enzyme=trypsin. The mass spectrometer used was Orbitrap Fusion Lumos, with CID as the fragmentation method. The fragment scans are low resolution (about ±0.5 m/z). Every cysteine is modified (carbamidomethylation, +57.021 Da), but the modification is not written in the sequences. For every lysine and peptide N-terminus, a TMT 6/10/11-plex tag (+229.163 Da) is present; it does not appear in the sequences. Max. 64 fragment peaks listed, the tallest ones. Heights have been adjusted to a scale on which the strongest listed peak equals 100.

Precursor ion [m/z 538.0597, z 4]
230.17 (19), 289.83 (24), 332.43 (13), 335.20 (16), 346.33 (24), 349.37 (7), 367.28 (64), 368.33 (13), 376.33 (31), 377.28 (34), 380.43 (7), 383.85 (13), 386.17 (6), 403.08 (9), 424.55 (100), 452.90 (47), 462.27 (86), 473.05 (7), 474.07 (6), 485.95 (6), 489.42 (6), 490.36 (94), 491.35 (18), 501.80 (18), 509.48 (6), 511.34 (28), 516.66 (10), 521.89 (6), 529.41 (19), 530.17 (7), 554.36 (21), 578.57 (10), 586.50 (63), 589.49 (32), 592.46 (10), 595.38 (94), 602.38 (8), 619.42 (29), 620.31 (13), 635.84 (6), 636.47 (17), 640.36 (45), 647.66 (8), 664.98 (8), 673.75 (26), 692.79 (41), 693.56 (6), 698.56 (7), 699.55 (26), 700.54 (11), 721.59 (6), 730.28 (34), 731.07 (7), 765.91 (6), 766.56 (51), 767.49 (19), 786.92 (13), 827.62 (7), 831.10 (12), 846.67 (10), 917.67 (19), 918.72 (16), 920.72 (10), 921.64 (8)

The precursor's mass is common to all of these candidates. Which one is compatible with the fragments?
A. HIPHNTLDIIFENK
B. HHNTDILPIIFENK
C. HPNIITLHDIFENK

Candidate C.

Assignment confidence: 99%
Fragment ions: 289.83 b3 2+, 346.33 b4 2+, 367.28 b1, 368.33 b1 isotope, 376.33 y1, 383.85 y4 2+, 403.08 b5 2+, 424.55 b9 3+, 462.27 b10 3+, 490.36 y2, 491.35 y2 isotope, 511.34 b11 3+, 554.36 b12 3+, 578.57 b8 2+, 595.38 y13 3+, 602.38 y3-NH3, 619.42 y3, 620.31 y3 isotope, 635.84 b9 2+, 673.75 y9 2+, 692.79 b10 2+, 730.28 y10 2+, 765.91 b11 2+, 766.56 y4, 767.49 y4 isotope